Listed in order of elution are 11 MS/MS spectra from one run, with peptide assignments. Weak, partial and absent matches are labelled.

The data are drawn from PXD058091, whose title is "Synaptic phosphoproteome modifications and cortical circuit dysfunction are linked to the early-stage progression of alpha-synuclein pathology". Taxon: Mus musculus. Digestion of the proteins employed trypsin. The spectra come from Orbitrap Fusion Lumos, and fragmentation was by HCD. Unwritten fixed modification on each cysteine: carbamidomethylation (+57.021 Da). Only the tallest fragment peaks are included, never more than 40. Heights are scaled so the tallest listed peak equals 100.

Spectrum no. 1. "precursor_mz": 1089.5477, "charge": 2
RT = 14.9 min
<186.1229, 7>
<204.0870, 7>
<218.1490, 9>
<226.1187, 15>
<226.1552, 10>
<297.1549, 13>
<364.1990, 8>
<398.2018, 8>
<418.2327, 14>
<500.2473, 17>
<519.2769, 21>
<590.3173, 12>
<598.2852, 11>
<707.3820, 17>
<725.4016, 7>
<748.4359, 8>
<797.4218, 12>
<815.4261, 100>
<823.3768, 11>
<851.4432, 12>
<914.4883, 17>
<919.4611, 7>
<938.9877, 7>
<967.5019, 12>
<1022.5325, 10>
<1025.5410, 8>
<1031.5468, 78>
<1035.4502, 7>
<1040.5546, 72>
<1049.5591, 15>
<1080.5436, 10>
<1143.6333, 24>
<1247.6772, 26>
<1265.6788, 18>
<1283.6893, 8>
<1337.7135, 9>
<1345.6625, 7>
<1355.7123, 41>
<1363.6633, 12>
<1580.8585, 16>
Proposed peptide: GKSASS(ph)PKPDTKVPQATAEAK (about even) or GKS(ph)ASSPKPDTKVPQATAEAK (about even) or GKSAS(ph)SPKPDTKVPQATAEAK (less likely)
Too few site-determining ions to place the modification firmly.
Protein's organism: Mus musculus
Peaks accounted for for the first candidate: b2 = 186.1229 | y2 = 218.1490 | int. PQ = 226.1187 | int. PK = 226.1552 | int. PQA = 297.1549 | int. PQAT = 398.2018 | y4 = 418.2327 | b6-H3PO4 = 500.2473 | y5 = 519.2769 | y6 = 590.3173 | int. PQATAE = 598.2852 | b8-H3PO4 = 725.4016 | y8-H2O = 797.4218 | y8 = 815.4261 | b8 = 823.3768 | y9 = 914.4883 | b20-H3PO4++ = 967.5019 | b10 = 1035.4502 | parent-H3PO4++ = 1040.5546 | parent-H2O++ = 1080.5436 | y11 = 1143.6333 | b13-H3PO4 = 1265.6788 | y13-H2O = 1337.7135 | b13-H2O = 1345.6625 | y13 = 1355.7123 | b13 = 1363.6633 | y15 = 1580.8585

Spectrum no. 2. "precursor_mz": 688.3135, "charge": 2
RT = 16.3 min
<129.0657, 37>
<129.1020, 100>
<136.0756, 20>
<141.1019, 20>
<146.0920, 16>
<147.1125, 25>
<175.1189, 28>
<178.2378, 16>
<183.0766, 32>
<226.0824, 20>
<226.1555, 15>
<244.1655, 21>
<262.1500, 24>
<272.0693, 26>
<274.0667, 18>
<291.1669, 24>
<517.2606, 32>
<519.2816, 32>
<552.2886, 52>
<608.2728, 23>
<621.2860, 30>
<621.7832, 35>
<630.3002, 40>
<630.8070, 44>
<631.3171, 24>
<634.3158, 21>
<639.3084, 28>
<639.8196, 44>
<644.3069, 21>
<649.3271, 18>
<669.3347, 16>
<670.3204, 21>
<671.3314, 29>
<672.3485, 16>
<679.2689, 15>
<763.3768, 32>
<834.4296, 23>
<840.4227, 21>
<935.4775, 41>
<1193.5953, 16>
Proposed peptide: SSS(ph)VTSIDKESR (about even) or S(ph)SSVTSIDKESR (about even) or SS(ph)SVTSIDKESR (less likely)
Too few site-determining ions to place the modification firmly.
Protein's organism: Mus musculus
Peaks accounted for for the first candidate: y1 = 175.1189 | y2 = 262.1500 | y4 = 519.2816 | y10-H3PO4++ = 552.2886 | y5 = 634.3158 | y7 = 834.4296 | y8 = 935.4775

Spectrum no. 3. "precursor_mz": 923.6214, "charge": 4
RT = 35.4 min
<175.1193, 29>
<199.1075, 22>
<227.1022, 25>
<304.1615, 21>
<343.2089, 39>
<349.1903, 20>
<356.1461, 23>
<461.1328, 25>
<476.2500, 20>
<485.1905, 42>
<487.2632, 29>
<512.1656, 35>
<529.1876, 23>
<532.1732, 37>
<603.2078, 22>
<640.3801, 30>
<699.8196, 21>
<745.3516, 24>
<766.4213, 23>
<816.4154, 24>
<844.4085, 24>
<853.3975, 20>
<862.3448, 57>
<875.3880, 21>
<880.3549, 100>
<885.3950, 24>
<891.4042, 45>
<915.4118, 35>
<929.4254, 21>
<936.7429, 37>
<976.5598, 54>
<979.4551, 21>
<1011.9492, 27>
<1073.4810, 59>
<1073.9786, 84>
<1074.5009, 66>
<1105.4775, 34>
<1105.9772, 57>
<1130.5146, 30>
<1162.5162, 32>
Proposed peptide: ESES(ph)DQEPEEEIGM(ox)TSEKNPQDEQERMEER (less likely) or ES(ph)ESDQEPEEEIGMTSEKNPQDEQERM(ox)EER (less likely) or ESES(ph)DQEPEEEIGMTSEKNPQDEQERM(ox)EER (less likely)
Too few site-determining ions to place the modification firmly.
Peaks accounted for for the first candidate: y1 = 175.1193 | y2 = 304.1615 | y18-CH4SO++ = 1073.4810 | y18-CH4SO++ isotope = 1073.9786 | y18++ = 1105.4775 | y18++ isotope = 1105.9772

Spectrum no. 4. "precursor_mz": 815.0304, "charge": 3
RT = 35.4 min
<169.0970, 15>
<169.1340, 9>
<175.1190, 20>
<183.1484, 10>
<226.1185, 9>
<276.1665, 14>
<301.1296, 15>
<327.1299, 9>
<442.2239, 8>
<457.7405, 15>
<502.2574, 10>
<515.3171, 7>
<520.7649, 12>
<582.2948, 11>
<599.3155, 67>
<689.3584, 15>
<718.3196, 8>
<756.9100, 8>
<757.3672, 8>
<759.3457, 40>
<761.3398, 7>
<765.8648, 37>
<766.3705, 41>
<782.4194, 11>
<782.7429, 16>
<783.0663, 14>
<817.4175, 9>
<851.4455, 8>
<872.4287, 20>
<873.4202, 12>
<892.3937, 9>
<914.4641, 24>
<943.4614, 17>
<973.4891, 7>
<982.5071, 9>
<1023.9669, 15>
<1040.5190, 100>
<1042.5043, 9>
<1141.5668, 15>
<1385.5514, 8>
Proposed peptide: SS(ph)PVNNHSSPSQTPALCPPETR (about even) or SSPVNNHSS(ph)PSQTPALCPPETR (less likely) or S(ph)SPVNNHSSPSQTPALCPPETR (less likely) or SSPVNNHS(ph)SPSQTPALCPPETR (less likely)
Too few site-determining ions to place the modification firmly.
Protein's organism: Mus musculus
Peaks accounted for for the first candidate: int. PA = 169.0970 | y1 = 175.1190 | y2 = 276.1665 | y4 = 502.2574 | y9++ = 520.7649 | y5 = 599.3155 | b7-H3PO4 = 718.3196 | y6 = 759.3457 | y7 = 872.4287 | b9-H3PO4 = 892.3937 | y8 = 943.4614 | y9 = 1040.5190 | y10 = 1141.5668 | b13-H2O = 1385.5514

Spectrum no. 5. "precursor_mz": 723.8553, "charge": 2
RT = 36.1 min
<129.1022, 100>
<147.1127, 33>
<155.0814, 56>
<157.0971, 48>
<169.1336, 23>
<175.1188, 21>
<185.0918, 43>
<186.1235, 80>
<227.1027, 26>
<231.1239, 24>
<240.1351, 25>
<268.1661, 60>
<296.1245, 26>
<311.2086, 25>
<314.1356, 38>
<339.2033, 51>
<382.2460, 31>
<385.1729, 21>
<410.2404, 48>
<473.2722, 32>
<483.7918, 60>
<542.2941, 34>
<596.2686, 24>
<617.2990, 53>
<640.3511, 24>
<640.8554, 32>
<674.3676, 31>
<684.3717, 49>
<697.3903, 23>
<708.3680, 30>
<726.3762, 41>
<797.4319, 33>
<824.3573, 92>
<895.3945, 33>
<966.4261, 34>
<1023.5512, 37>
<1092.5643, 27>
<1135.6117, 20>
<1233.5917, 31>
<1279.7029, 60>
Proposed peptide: NVPGLAAPSS(ph)PTQK (highly likely)
Precursor mass error: +3.1 ppm
Protein's organism: Mus musculus
Stretches of unproven order: N1-V2, P3-L5, P8-S10, P11-Q13
Peaks accounted for: y1-H2O = 129.1022 | y1 = 147.1127 | a2 = 186.1235 | int. AAP = 240.1351 | int. PGL = 268.1661 | int. PGLA = 339.2033 | int. PGLAA = 410.2404 | y4 = 473.2722 | y5-H3PO4 = 542.2941 | y12++ = 617.2990 | y7-H3PO4 = 726.3762 | y7 = 824.3573 | y8 = 895.3945 | y9 = 966.4261 | y12-H3PO4 = 1135.6117 | y12 = 1233.5917

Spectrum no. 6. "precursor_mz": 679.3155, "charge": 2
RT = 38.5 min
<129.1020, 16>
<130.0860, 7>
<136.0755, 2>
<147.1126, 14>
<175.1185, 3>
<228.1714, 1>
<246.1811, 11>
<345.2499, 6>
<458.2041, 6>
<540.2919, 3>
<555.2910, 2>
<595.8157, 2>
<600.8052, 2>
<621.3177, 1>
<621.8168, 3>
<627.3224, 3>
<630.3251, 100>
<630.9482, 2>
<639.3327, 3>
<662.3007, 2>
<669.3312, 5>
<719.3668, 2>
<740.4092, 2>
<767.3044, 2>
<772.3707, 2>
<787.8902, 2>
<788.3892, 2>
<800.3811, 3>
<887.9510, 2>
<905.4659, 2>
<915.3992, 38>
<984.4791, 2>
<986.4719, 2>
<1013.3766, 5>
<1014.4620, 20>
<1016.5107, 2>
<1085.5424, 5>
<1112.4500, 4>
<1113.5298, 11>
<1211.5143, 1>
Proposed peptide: S(ph)RESLNMDVVK (highly likely)
Precursor mass error: +4.1 ppm
Protein's organism: Mus musculus
Stretches of unproven order: R2-E3, S4-N6, M7-D8
Peaks accounted for: y1-H2O = 129.1020 | y1-NH3 = 130.0860 | y1 = 147.1126 | y2-H2O = 228.1714 | y2 = 246.1811 | y3 = 345.2499 | b8-H3PO4++ = 458.2041 | b5-H3PO4 = 555.2910 | y10++ = 595.8157 | parent-H3PO4++ = 630.3251 | b6-H3PO4 = 669.3312 | b6 = 767.3044 | b7-H3PO4 = 800.3811 | y8 = 905.4659 | b8-H3PO4 = 915.3992 | b8 = 1013.3766 | b9-H3PO4 = 1014.4620 | y9-H2O = 1016.5107 | b9 = 1112.4500 | b10-H3PO4 = 1113.5298 | b10 = 1211.5143

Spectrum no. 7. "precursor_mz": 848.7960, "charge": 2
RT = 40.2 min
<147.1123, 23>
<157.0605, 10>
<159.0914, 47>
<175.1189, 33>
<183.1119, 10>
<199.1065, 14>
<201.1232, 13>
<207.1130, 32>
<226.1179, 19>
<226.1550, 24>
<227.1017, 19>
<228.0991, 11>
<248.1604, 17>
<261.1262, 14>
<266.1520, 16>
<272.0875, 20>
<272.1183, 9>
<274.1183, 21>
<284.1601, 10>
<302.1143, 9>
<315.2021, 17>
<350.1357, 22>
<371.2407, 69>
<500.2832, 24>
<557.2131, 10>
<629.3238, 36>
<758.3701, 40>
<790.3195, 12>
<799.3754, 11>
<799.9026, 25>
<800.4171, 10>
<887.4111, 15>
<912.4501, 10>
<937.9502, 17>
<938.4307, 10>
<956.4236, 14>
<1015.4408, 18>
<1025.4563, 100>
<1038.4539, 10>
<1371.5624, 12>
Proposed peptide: SS(ph)DWSS(ph)EEEEPVR (less likely) or S(ph)SDWSS(ph)EEEEPVR (less likely) or SSDWS(ph)S(ph)EEEEPVR (less likely)
Too few site-determining ions to place the modification firmly.
Protein's organism: Mus musculus
Peaks accounted for for the first candidate: b2-H3PO4 = 157.0605 | imm(W) = 159.0914 | y1 = 175.1189 | b3-H3PO4 = 272.0875 | y3 = 371.2407 | y4 = 500.2832 | y5 = 629.3238 | y6 = 758.3701 | y7 = 887.4111 | y8-H3PO4 = 956.4236

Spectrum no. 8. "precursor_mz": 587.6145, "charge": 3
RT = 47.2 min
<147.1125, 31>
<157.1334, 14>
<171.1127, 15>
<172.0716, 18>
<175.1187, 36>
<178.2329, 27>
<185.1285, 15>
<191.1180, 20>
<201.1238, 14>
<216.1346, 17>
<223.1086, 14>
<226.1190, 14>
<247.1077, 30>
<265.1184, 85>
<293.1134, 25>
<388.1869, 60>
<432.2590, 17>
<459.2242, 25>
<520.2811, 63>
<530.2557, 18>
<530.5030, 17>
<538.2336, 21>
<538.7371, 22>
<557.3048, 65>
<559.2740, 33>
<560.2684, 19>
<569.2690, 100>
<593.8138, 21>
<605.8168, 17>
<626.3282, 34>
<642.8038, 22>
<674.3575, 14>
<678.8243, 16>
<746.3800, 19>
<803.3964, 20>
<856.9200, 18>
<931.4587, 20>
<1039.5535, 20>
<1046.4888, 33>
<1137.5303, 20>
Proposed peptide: EYLAFPTSKS(ph)PGAGQK (more likely than not) or EYLAFPTS(ph)KSPGAGQK (less likely)
Too few site-determining ions to place the modification firmly.
Protein's organism: Mus musculus
Peaks accounted for for the first candidate: y1 = 147.1125 | int. LA-CO = 157.1334 | int. LA = 185.1285 | int. SK = 216.1346 | int. PGA = 226.1190 | a2 = 265.1184 | b2 = 293.1134 | b3-H2O = 388.1869 | b4-H2O = 459.2242 | y11-H3PO4++ = 520.2811 | y6 = 557.3048 | y11-H2O++ = 560.2684 | y11++ = 569.2690 | y12-H3PO4++ = 593.8138 | y7-H3PO4 = 626.3282 | y12++ = 642.8038 | y11-H3PO4 = 1039.5535 | y11 = 1137.5303

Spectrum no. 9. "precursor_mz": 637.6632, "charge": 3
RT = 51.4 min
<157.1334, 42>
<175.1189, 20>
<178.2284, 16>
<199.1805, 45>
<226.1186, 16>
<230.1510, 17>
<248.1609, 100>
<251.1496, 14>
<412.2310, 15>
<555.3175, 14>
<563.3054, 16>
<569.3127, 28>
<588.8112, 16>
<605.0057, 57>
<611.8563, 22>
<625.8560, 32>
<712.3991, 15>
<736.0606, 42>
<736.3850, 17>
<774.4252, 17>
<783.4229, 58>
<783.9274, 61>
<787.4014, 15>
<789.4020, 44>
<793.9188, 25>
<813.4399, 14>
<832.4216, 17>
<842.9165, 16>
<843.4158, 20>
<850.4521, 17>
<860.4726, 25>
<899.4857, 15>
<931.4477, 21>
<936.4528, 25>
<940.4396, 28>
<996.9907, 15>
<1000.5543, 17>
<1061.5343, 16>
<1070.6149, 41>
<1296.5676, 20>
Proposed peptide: LLGTRKS(ph)FDHLISDTK (about even) or LLGT(ph)RKSFDHLISDTK (less likely)
Too few site-determining ions to place the modification firmly.
Protein's organism: Mus musculus
Peaks accounted for for the first candidate: a2 = 199.1805 | y2-H2O = 230.1510 | y2 = 248.1609 | int. HL = 251.1496 | y5 = 563.3054 | b10-H3PO4++ = 569.3127 | parent-H3PO4+++ = 605.0057 | b11-H3PO4++ = 625.8560 | b14-H3PO4++ = 783.4229 | b14-H3PO4++ isotope = 783.9274 | y14-H3PO4++ = 793.9188 | y7 = 813.4399 | b14++ = 832.4216 | y14++ = 842.9165 | y14++ isotope = 843.4158 | y15-H3PO4++ = 850.4521 | b9-H3PO4 = 1000.5543

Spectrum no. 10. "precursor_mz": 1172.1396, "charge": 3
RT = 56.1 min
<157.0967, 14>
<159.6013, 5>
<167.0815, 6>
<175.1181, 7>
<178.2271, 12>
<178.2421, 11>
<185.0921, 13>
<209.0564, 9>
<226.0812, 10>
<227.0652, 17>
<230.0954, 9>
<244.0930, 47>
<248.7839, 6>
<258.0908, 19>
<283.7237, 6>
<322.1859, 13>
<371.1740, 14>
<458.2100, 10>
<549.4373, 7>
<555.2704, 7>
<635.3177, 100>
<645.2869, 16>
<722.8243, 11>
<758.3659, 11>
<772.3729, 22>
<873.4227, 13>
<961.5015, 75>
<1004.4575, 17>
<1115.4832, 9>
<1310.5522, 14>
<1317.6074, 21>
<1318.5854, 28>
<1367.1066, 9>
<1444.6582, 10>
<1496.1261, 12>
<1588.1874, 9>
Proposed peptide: DQPSPCLSSAEDSGVEEGQGS(ph)PSEMTHPSEFR (about even) or DQPS(ph)PCLSSAEDSGVEEGQGSPSEMTHPSEFR (less likely) or DQPSPCLS(ph)SAEDSGVEEGQGSPSEMTHPSEFR (less likely) or DQPSPCLSS(ph)AEDSGVEEGQGSPSEMTHPSEFR (less likely)
Too few site-determining ions to place the modification firmly.
Peaks accounted for for the first candidate: int. GV = 157.0967 | int. PS-H2O = 167.0815 | y1 = 175.1181 | int. PS = 185.0921 | b2-H2O = 226.0812 | b2-NH3 = 227.0652 | int. PC-CO = 230.0954 | b2 = 244.0930 | int. PC = 258.0908 | y2 = 322.1859 | int. PCL = 371.1740 | int. SPCL = 458.2100 | y5 = 635.3177 | y6 = 772.3729 | y7 = 873.4227 | y8 = 1004.4575 | y9-H2O = 1115.4832 | y11 = 1317.6074

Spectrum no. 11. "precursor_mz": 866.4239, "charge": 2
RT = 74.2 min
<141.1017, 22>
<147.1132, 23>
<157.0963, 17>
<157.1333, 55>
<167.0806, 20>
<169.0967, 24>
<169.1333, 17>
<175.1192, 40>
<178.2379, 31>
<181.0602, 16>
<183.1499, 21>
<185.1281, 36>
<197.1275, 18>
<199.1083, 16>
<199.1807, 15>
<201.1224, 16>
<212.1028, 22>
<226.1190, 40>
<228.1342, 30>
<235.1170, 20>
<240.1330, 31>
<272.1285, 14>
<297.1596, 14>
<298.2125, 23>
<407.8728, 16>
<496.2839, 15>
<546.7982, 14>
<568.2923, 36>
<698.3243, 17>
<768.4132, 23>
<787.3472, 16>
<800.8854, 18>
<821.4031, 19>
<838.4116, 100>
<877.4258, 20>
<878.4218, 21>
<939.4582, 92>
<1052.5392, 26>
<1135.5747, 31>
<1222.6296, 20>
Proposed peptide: AIINST(ph)ITPNMTFTK (more likely than not) or AIINS(ph)TITPNMTFTK (less likely)
Too few site-determining ions to place the modification firmly.
Protein's organism: Mus musculus
Peaks accounted for for the first candidate: y1 = 147.1132 | a2 = 157.1333 | b2 = 185.1281 | int. TP = 199.1083 | int. PN = 212.1028 | int. IN = 228.1342 | b3 = 298.2125 | y10-H3PO4++ = 568.2923 | y7 = 838.4116 | y8 = 939.4582 | y9 = 1052.5392 | y10-H3PO4 = 1135.5747